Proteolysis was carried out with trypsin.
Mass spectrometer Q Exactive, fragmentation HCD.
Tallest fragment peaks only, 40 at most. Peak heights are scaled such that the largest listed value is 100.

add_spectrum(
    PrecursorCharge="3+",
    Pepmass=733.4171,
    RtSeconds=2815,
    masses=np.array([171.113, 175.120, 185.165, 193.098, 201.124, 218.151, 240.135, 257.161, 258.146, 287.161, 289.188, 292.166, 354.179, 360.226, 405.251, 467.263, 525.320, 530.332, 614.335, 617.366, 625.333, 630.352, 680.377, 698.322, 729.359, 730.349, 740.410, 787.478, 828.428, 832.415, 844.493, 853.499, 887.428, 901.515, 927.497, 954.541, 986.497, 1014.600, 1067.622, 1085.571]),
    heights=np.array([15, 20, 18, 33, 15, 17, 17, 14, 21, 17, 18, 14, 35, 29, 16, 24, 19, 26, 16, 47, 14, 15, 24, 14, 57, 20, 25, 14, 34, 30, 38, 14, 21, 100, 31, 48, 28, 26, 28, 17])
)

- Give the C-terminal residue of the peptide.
  K, that is, lysine.

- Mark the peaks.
  y2 +AK (218.151) | y3 +A (289.188) | y4 +A (360.226) | y6 +GL (530.332) | y7 +S (617.366) | y9 +GI (787.478) | y10 +G (844.493) | y11 +G (901.515) | y12 +I (1014.600) | b7 (625.333) | b9 +FD (887.428) | b10 +V (986.497) | b11 +V (1085.571) | y2-NH3 (201.124) | int. GIS-H2O (240.135) | int. GIS (258.146) | int. PAGQ (354.179) | int. PAGQI (467.263) | int. PAGQIF (614.335)

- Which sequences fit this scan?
  ASPAGQIFDVVVIGGGISGLAAAK - very strong

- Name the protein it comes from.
  Amine oxidase (MAO-A, Q99NA8, Cavia porcellus), residues 7 to 30; the same sequence is also encoded elsewhere (other genes: 1).